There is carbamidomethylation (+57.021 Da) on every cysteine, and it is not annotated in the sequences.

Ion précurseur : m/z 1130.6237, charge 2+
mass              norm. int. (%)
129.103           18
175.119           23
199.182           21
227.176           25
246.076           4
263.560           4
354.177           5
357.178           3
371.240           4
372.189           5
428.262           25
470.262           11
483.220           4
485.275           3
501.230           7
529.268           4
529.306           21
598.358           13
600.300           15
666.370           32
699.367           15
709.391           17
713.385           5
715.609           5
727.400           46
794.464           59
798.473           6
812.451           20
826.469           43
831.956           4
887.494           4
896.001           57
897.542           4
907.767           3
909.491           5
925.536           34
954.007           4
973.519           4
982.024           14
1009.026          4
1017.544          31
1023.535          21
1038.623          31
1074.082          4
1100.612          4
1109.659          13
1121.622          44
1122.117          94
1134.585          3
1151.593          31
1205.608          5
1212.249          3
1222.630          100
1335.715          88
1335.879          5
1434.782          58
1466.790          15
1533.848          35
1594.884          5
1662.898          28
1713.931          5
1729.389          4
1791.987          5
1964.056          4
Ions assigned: 1222.630 y11, 1122.117 precursor-17^2, 1335.715 y12, 794.464 y7, 1434.782 y13, 896.001 y16^2, 727.400 b7, 1121.622 precursor-18^2, 826.469 b8, 1533.848 y14, 925.536 b9, 666.370 y6, 1038.623 b10, 1151.593 y10, 1017.544 y19^2, 1662.898 y15, 227.176 b2, 428.262 y4, 175.119 y1, 529.306 y5, 1023.535 y9, 199.182 a2, 709.391 b7-18, 1466.790 b14, 982.024 y18^2, 598.358 b6, 1109.659 b11, 470.262 b5, 798.473 a8, 1713.931 b16-18, 1205.608 y11-17, 372.189 internal-AGDK, 909.491 y8, 1594.884 b15, 1074.082 y20^2, 831.956 y15^2, 1009.026 y19-17^2, 887.494 y16-17^2, 371.240 y3, 897.542 a9, 357.178 internal-IAGD
Potential peptides:
#1 IIAGDKEVVIAQNDKHTGPVR	near certain
Mods: none
Molecular formula: C98H166N30O31
Mass error: -0.3 ppm
Matched intensity: 88%
Cleavages seen: 18 of 20

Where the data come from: Species: Homo sapiens. Cleavage enzyme: trypsin. MS/MS fragmentation: HCD.